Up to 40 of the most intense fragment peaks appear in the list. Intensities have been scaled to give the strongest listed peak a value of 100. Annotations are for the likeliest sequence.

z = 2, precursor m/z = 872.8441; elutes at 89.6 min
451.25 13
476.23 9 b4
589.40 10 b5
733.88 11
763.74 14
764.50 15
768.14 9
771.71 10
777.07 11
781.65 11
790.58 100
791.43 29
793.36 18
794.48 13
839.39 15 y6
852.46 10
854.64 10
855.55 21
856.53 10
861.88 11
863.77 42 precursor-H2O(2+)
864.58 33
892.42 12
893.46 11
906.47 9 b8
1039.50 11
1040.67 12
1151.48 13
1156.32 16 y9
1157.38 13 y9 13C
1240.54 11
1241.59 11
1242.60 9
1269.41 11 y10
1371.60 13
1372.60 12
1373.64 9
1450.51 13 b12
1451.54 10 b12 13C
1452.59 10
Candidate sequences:
1) FAWAIDMADEDYEF + a sodium ion in place of a proton (+21.982 Da) (site open), probability 40%

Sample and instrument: Organism(s): Homo sapiens. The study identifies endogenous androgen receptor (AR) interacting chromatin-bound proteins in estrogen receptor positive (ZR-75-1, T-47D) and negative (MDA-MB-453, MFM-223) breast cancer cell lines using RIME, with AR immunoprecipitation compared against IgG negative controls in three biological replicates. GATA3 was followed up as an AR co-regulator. Sample conditions: material: breast cancer cell line chromatin; extract: chromatin immunoprecipitation (RIME). The digest was prepared with trypsin. Fragmentation by CID; spectra measured on LTQ Orbitrap Velos. The fragment scans are low resolution (about ±0.5 m/z).